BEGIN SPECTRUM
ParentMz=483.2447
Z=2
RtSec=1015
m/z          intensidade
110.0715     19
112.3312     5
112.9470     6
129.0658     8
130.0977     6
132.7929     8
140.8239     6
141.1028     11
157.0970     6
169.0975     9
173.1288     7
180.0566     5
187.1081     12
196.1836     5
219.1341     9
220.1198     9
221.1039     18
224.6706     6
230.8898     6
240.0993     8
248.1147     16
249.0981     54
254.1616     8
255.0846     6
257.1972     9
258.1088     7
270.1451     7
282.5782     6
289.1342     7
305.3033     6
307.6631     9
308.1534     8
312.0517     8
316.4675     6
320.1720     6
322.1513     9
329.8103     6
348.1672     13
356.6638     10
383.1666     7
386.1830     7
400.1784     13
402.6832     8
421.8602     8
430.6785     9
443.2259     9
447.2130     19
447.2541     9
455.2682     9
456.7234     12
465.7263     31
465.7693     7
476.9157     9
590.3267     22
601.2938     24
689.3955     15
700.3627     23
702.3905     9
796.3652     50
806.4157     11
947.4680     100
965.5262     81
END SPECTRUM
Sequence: QHVGTHSSL
Estimated confidence: 0.99
Elemental formula: C40H64N14O14
Monoisotopic mass: 964.4726 Da
Precursor mass error: +2.3 ppm
Explained intensity: 21%
Bonds covered: 4 of 8
Protein: Alpha-1,3-mannosyl-glycoprotein 4-beta-N-acetylglucosaminyltransferase B (MGAT4B, Q9UQ53)
Order not fixed by the main ion series: Q1-H2, G4-T5, H6-S7, S8-L9
Ions assigned:
110.0715 imm(H)
219.1341 y2
248.1147 b2-H2O
249.0981 b2-NH3
322.1513 b6-NH3^2+
348.1672 b3-NH3
383.1666 internal-GTHS
443.2259 y4
601.2938 y6
700.3627 y7

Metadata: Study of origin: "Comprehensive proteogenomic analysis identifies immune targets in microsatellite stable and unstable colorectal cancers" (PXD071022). The origin of the sample is Homo sapiens. Protease: none. The mass spectrometer was Orbitrap Ascend.